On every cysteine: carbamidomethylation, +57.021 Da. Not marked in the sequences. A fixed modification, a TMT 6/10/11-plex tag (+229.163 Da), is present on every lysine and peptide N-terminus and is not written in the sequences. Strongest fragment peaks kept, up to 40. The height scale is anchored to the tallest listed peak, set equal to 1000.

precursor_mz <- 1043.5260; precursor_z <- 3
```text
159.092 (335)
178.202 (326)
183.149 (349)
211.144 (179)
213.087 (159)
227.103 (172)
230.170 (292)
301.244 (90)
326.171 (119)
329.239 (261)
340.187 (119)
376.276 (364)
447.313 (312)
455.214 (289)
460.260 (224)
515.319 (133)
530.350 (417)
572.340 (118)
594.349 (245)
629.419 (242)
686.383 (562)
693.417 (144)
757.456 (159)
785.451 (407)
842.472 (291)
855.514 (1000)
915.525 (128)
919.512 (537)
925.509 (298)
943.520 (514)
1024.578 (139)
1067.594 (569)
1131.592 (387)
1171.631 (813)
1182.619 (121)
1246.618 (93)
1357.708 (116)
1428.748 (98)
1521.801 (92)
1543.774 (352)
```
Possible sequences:
* VWGNVGTVEWADPIEDPDPEVM[+15.9949]AK | high
Molecular formula: C135[13C]8H216N30[15N]2O44S
Monoisotopic mass: 3127.5578 Da
Intensity explained: 97%
Cleavages seen: 18 of 23
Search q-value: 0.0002
Protein: Heterogeneous nuclear ribonucleoprotein Q (Syncrip, Q7TMK9)
Residues: 313-336
Observed mass: 3127.556 Da
Residues whose order the peaks leave open: V8-E9, P13-E15, P17-D18, P19-E20
Matched peaks: 159.092 immonium W | 183.149 int(PI-CO) | 211.144 int(PI) | 213.087 int(DP) | 227.103 int(PE) | 230.170 cleaved tag | 301.244 a1 | 326.171 int(DPI) | 329.239 b1 | 340.187 int(PIE) | 376.276 y1 | 447.313 y2 | 455.214 int(DPIE) | 460.260 y6++ | 515.319 b2 | 530.350 y3-CH4SO | 572.340 b3 | 594.349 y3 | 629.419 y4-CH4SO | 686.383 b4 | 693.417 y4 | 757.456 a5 | 785.451 b5 | 842.472 b6 | 855.514 y6-CH4SO | 915.525 a7 | 919.512 y6 | 925.509 b7-H2O | 943.520 b7 | 1024.578 b8-H2O | 1067.594 y8-CH4SO | 1131.592 y8 | 1171.631 b9 | 1182.619 y9-CH4SO | 1246.618 y9 | 1357.708 b10 | 1428.748 b11 | 1521.801 y12-CH4SO | 1543.774 b12

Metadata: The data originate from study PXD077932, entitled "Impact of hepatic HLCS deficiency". The sample was taken from Mus musculus. Experimental condition: run type: fraction series; material: liver; genotype: Hlcs floxed; time: 24 h fasted; tmt mix: eGFP-injected control and iCre-injected Hlcs liver knockout; fraction: 1. Digestion of the proteins employed trypsin. The instrument was Orbitrap Fusion Lumos, and the fragmentation method was HCD.